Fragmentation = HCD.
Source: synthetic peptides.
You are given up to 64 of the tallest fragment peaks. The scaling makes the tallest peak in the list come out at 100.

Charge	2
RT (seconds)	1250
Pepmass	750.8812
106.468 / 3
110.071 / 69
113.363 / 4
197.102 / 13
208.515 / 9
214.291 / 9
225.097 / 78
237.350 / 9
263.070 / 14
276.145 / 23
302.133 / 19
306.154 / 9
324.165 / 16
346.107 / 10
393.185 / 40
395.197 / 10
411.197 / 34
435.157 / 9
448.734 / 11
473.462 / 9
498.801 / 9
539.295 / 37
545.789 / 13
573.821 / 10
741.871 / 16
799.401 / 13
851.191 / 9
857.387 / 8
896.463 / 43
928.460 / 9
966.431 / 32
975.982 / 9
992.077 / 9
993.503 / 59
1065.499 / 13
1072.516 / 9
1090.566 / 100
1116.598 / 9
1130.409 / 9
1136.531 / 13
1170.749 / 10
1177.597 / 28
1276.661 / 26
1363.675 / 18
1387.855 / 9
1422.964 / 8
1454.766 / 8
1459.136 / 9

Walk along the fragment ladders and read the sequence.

The precursor ion (m/z 750.8812, charge 2+) has a neutral mass of 1499.748 Da.

Take water plus a proton (19.018) as the start and read the y series from the C-terminus:
y? 539.295: +520.277 = an unresolved gap
y? 896.463: +357.168 = an unresolved gap
y? 993.503: +97.040 = P
y? 1090.566: +97.063 = P
y? 1177.597: +87.031 = S
y? 1276.661: +99.064 = V
y? 1363.675: +87.014 = S
Whole peptide (MH+) minus the last y ion: 137.08 = H

b series from the N-terminal end, starting value H+ (1.007):
b2 225.097: +224.090 = a gap that fits H + S (order open)
b3 324.165: +99.068 = V
b4 411.197: +87.032 = S
b? 799.401: +388.204 = an unresolved gap

The complement of y 896.463 lies 194.10 from b 799.401: a gap consistent with P + P
The complement of y 539.295 lies 163.07 from b 799.401: Y

These singly charged ions give only part of the sequence: HSVSPP[gap 194.10]Y[gap 520.277].

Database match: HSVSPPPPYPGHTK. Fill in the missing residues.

194.10 = PP (calculated 194.106)
520.277 = PGHTK (calculated 520.276)
The whole peptide comes to 1499.752 Da, against 1499.748 measured.

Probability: 99%
Identified fragments:
110.071 imm. H
197.102 a_2
225.097 b_2
306.154 b_3-H2O
324.165 b_3
393.185 b_4-H2O
411.197 b_4
448.734 y_8++
539.295 y_5
545.789 y_10++
741.871 parent-H2O++
799.401 b_8
896.463 y_8
993.503 y_9
1090.566 y_10
1177.597 y_11
1276.661 y_12
1363.675 y_13